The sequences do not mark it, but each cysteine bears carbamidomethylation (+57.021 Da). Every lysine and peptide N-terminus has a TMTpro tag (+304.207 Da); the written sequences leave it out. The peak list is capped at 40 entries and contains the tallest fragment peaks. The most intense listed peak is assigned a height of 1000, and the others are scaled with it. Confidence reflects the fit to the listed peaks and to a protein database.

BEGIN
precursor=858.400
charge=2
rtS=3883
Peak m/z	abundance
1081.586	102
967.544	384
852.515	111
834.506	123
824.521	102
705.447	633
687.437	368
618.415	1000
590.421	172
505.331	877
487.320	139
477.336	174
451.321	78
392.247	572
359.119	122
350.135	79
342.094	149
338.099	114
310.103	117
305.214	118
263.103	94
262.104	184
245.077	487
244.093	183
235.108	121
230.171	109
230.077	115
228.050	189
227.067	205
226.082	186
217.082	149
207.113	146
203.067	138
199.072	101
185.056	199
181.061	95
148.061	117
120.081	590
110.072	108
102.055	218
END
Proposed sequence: SLLSFDNEDENE 0.99
Intensity explained: 79%
Bond coverage: 9 of 11
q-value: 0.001
Organism: Homo sapiens
Neutral mass: 1714.785 Da
Stretches of unproven order: E8-E10
Ion assignments: 102.055 [E immonium], 120.081 [F immonium], 148.061 [y1], 207.113 [internal-SF-CO], 230.077 [internal-DN], 235.108 [internal-SF], 244.093 [y2-H2O], 245.077 [y2-NH3], 262.104 [y2], 263.103 [internal-FD], 305.214 [whole tag], 350.135 [internal-SFD], 359.119 [internal-DNE], 392.247 [b1], 477.336 [a2], 487.320 [b2-H2O], 505.331 [b2], 590.421 [a3], 618.415 [b3], 687.437 [b4-H2O], 705.447 [b4], 824.521 [a5], 834.506 [b5-H2O], 852.515 [b5], 967.544 [b6], 1081.586 [b7]

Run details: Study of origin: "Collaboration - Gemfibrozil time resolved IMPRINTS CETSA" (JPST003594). Sample source (organism): Homo sapiens. Sample details: strain: PC3; fraction: 5. Peptides were produced with trypsin as the protease. Spectra were acquired by HCD fragmentation; the instrument was Q Exactive.